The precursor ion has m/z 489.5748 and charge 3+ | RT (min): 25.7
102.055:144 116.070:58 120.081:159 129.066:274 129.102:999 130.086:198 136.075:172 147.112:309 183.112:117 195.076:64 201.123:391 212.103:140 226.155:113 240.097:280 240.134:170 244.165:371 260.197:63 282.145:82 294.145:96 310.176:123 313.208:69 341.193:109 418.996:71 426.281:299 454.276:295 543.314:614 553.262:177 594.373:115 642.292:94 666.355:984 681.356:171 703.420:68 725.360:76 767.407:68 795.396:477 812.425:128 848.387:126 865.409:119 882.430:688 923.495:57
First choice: EQVDISNKENYK
P(correct): 99%
Runners-up: none found
Calculated monoisotopic mass: 1465.7049 Da
Backbone bonds with an ion: 6 of 11
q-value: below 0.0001
Observed mass: 1465.703 Da
Stretches of unproven order: E1-I5, E9-N10
Identified fragments: y1 = 147.112, y2 = 310.176, y4 = 553.262, y5 = 681.356, y6 = 795.396, y7 = 882.430, y1-H2O = 129.102, y1-NH3 = 130.086, y7-NH3 = 865.409, b2-H2O = 240.097, a1 = 102.055, Y immonium = 136.075
Probably mixed in: RPSIPDEKPTTPK (3+), giving y2 = 244.165, b3 = 341.193, b4 = 454.276, y5 = 543.314, b6 = 666.355, b8 = 923.495

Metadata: The origin of the sample is Schistosoma mansoni. Recorded for this sample: material: esophageal fragment of adult worm; time: adult, 45 days after mouse infection. Digestion protease: trypsin. Spectrometer: Q Exactive HF.